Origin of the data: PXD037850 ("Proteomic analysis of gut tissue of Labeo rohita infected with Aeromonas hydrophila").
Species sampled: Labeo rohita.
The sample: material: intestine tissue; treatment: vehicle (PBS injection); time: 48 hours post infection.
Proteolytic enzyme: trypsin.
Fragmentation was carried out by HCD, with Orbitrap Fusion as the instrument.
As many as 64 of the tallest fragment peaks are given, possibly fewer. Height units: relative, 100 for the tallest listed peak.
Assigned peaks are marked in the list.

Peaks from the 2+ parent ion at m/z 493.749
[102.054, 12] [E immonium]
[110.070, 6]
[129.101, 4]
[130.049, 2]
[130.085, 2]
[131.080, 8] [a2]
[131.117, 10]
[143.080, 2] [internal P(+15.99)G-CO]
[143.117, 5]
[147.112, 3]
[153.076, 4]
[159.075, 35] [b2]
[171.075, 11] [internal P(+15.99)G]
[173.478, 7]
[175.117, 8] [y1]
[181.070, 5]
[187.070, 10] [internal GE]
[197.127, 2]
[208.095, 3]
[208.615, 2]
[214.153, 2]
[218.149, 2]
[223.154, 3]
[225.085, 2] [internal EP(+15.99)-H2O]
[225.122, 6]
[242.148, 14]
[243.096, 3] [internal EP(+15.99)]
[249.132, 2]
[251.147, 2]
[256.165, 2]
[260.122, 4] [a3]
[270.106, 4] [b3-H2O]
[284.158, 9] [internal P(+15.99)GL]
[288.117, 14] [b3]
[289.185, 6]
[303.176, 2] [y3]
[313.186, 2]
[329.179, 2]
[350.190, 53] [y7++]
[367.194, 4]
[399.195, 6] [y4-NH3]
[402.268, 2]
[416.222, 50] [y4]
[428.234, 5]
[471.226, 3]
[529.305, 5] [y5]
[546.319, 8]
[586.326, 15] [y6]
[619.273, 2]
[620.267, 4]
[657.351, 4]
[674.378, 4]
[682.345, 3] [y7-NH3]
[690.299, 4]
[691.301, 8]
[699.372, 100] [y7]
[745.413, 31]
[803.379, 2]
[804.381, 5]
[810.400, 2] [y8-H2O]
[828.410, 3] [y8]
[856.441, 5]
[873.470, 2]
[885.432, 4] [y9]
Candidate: TGEP(+15.99)GLP(+15.99)GAR [90%]
PTMs: oxidation on P4 and oxidation on P7
Molecular formula: C40H67N13O16
Calculated monoisotopic mass: 985.4829 Da
Share of listed intensity explained: 66%
Backbone bonds with an ion: 8 of 9
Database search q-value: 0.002
Neutral mass: 985.483 Da
Order not shown by the fragments: G8-A9